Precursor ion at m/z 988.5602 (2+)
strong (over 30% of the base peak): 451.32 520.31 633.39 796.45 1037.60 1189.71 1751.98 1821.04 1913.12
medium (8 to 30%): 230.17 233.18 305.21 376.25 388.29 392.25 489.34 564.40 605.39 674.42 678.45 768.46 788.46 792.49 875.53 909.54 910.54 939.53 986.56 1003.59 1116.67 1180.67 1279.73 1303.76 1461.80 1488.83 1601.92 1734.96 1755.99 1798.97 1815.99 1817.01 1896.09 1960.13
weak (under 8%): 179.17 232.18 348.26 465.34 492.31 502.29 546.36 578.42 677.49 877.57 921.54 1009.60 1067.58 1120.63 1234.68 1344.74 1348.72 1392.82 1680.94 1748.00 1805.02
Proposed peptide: (tmtpro)-SQLYLQM(ox)NNLK(tmtpro) - 0.99
Elemental formula: C75[13C]14H148N18[15N]4O25S; Precursor error: +0.0 ppm; Explained intensity: 43%; Bond coverage: 10 of 10; From protein: Uncharacterized protein LOC103051937 (LOC103051937, A0A9F5J8E0); Organism: Python bivittatus; Observed mass: 1975.106 Da
Ion assignments:
mz,ion
451.32,y1
564.40,y2
678.45,y3
792.49,y4
939.53,y5
1067.58,y6
1180.67,y7
392.25,b1
520.31,b2
633.39,b3
796.45,b4
909.54,b5
1037.60,b6
875.53,y5-CH4SO
1003.59,y6-CH4SO
1116.67,y7-CH4SO
1279.73,y8-CH4SO
1392.82,y9-CH4SO
502.29,b2-H2O
1120.63,b7-CH4SO
1234.68,b8-CH4SO
1348.72,b9-CH4SO
1461.80,b10-CH4SO
492.31,a2
605.39,a3
768.46,a4
1009.60,a6
305.21,cleaved tag

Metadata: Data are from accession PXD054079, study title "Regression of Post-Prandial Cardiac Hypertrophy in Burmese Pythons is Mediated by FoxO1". The origin of the sample is Python bivittatus. Digested with trypsin. Instrument | Q Exactive HF-X. Charge deconvolution was applied to those fragments whose charge was readable.